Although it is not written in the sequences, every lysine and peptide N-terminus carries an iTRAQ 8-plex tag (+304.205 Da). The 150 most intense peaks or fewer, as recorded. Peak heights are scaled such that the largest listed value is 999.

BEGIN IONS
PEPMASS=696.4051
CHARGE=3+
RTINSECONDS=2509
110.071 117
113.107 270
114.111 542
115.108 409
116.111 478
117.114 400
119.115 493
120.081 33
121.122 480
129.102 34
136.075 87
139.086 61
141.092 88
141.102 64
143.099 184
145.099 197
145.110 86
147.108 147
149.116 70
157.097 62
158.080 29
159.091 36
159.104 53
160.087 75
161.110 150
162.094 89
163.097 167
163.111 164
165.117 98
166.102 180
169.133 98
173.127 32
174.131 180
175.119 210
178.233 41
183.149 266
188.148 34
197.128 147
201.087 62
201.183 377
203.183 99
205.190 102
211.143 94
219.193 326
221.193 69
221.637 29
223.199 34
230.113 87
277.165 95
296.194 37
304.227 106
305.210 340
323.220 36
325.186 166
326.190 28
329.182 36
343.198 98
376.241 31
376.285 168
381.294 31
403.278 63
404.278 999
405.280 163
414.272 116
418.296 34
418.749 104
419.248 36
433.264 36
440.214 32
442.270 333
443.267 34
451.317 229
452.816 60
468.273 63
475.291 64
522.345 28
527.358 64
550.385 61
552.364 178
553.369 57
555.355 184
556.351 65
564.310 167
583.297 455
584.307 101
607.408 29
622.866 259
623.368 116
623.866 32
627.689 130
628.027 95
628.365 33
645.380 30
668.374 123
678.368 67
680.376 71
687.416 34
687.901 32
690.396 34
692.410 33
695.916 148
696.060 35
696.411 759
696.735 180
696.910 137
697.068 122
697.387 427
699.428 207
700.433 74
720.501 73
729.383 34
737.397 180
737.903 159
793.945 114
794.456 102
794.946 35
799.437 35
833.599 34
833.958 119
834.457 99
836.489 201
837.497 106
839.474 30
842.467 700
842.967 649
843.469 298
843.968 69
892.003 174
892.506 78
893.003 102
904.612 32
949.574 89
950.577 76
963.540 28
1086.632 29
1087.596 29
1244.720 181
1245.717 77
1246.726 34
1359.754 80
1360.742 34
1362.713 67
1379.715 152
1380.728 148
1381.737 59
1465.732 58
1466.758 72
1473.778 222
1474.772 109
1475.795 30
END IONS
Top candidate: VPINDGN[-17.0265]GEAILKR (confidence 70%)
Observed mass: 2086.193 Da
Explained peaks: 175.119 -> y1 | 607.408 -> y2 | 720.501 -> y3 | 833.599 -> y4 | 904.612 -> y5 | 452.816 -> y5(2+) | 1244.720 -> y9 | 622.866 -> y9(2+) | 1359.754 -> y10 | 680.376 -> y10(2+) | 1473.778 -> y11 | 737.397 -> y11(2+) | 793.945 -> y12(2+) | 842.467 -> y13(2+) | 404.278 -> b1 | 833.958 -> y13-17(2+) | 376.285 -> a1 | 690.396 -> precursor-18(3+) | 325.186 -> internal PIN | 440.214 -> internal PIND | 305.210 -> cleaved tag | 113.107 -> tag reporter | 114.111 -> tag reporter | 115.108 -> tag reporter | 116.111 -> tag reporter | 117.114 -> tag reporter | 119.115 -> tag reporter | 121.122 -> tag reporter | 326.190 -> internal PIN M+1 | 405.280 -> b1 M+1 | 623.368 -> y9(2+) M+1 | 623.866 -> y9(2+) M+2 | 737.903 -> y11(2+) M+1 | 834.457 -> y13-17(2+) M+1 | 842.967 -> y13(2+) M+1 | 843.469 -> y13(2+) M+2 | 843.968 -> y13(2+) M+3 | 1245.717 -> y9 M+1 | 1246.726 -> y9 M+2 | 1474.772 -> y11 M+1

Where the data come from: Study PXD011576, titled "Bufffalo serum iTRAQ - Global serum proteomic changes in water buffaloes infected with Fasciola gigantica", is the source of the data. The material is from Bos taurus. Conditions of this sample: material: serum; extract: abundant protein depletion (ProteoMiner), tryptic peptides. Protein cleavage by trypsin. Spectra from LTQ Orbitrap, fragmentation method HCD.